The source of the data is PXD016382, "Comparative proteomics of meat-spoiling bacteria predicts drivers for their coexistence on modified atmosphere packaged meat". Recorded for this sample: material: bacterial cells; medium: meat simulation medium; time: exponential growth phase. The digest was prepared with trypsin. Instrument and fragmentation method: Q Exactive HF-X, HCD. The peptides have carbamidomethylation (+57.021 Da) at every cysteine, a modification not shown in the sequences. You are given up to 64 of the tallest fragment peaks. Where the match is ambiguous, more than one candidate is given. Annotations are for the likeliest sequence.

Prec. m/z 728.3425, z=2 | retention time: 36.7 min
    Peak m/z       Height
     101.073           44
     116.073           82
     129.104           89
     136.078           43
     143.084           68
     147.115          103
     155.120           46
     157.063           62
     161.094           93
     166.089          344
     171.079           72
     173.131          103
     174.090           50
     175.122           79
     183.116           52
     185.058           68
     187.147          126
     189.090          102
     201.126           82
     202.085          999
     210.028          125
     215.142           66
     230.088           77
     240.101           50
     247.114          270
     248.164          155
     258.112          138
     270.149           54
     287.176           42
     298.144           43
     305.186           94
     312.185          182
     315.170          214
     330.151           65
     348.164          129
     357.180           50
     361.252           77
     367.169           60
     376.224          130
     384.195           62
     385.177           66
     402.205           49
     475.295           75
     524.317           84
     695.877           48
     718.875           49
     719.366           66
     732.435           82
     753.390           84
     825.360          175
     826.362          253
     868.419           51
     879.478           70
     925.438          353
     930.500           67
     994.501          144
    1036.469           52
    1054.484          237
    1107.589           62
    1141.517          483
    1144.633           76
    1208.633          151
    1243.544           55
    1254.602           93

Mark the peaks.
147.115 y1 +K, 248.164 y2 +T, 361.252 y3 +L, 524.317 y4 +Y, 753.390 y6 +ND, 868.419 y7 +D, 925.438 y8 +G, 1054.484 y9 +E, 1141.517 y10 +S, 1254.602 y11 +L, 202.085 b2 +SN, 315.170 b3 +L, 402.205 b4 +S, 129.104 y1-H2O, 1036.469 y9-H2O, 185.058 b2-NH3, 298.144 b3-NH3, 384.195 b4-H2O, 385.177 b4-NH3, 174.090 a2, 287.176 a3, 173.131 internal LS-CO, 183.116 internal LS-H2O, 187.147 internal LT-CO, 201.126 internal LS, 215.142 internal LT, 136.078 imm. Y

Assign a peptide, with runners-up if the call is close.
SNLSEGDNDYLTK
Confidence: 99%

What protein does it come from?
Putative TetR family transcriptional regulator (BTBSAS_140061, A0A1D2KRU2, Brochothrix thermosphacta), residues 233 to 245.

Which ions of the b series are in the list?
b2, b3 and b4.